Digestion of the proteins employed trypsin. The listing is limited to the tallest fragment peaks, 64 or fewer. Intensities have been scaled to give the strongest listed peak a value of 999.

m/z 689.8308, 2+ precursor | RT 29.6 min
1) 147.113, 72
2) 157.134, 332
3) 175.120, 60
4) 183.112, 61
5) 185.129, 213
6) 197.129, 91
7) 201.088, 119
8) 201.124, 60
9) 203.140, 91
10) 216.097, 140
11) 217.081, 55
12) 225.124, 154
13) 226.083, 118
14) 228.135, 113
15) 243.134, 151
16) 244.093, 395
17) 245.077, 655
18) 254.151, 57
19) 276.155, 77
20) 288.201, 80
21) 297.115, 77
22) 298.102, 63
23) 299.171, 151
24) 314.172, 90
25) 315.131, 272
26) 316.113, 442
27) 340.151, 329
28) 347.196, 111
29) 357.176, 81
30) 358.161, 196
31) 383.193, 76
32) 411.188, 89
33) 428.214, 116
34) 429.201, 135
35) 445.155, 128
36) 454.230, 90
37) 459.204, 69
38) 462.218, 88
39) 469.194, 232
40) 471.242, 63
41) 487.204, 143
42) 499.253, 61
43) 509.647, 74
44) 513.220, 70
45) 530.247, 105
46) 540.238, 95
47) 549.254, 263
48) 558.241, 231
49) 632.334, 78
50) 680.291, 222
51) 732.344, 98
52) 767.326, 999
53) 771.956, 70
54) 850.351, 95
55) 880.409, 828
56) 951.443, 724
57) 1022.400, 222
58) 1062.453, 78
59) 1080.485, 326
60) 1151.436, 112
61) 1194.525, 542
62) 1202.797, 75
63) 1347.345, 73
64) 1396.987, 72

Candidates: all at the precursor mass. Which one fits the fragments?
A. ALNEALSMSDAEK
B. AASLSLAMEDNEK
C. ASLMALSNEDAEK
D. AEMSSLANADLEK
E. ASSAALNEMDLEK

(A)
Per candidate, the matched b and y ions number 15 for A, 2 for B, 4 for C, 3 for D and 2 for E.

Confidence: 0.99
Fragment matches:
147.113	y1
157.134	a2
183.112	LS-H2O internal
185.129	b2
201.088	EA internal
201.124	LS internal
216.097	NE-CO internal
226.083	NE-H2O internal
228.135	LN internal
244.093	NE internal
276.155	y2
298.102	DAE-H2O internal
299.171	b3
314.172	EAL internal
315.131	NEA internal
316.113	DAE internal
347.196	y3
357.176	LNE internal
411.188	b4-NH3
428.214	b4
462.218	y4
499.253	b5
549.254	y5
680.291	y6
767.326	y7
880.409	y8
951.443	y9
1080.485	y10
1194.525	y11